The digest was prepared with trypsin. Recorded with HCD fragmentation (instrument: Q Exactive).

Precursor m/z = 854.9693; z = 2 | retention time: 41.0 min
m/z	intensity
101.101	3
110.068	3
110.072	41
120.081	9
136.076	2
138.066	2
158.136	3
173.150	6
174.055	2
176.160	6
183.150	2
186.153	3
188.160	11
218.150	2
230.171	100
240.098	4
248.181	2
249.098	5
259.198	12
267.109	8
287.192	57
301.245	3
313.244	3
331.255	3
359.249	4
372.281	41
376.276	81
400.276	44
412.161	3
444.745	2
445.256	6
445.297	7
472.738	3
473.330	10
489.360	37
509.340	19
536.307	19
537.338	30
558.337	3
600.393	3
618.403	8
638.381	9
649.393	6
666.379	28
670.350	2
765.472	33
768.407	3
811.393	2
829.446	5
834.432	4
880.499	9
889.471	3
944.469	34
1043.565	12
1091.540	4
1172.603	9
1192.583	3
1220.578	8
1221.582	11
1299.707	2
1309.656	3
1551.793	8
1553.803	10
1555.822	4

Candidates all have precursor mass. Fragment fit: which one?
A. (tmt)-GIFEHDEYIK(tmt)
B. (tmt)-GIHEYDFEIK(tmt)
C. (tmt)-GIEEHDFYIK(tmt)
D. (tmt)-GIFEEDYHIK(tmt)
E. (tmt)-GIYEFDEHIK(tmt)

B, peptide (tmt)-GIHEYDFEIK(tmt). Matched b and y ion counts: 6 for A, 17 for B, 6 for C, 6 for D and 6 for E.

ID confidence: 0.99
Annotation: 376.276: y1, 489.360: y2, 618.403: y3, 765.472: y4, 880.499: y5, 1043.565: y6, 1172.603: y7, 1309.656: y8, 287.192: b1, 400.276: b2, 537.338: b3, 666.379: b4, 829.446: b5, 944.469: b6, 472.738: b6++, 1091.540: b7, 1220.578: b8, 359.249: y1-NH3, 600.393: y3-H2O, 259.198: a1, 372.281: a2, 509.340: a3, 638.381: a4, 1192.583: a8, 249.098: internal HE-H2O, 267.109: internal HE, 110.072: immonium H, 120.081: immonium F, 136.076: immonium Y, 230.171: tag ion, 1221.582: b8 iso1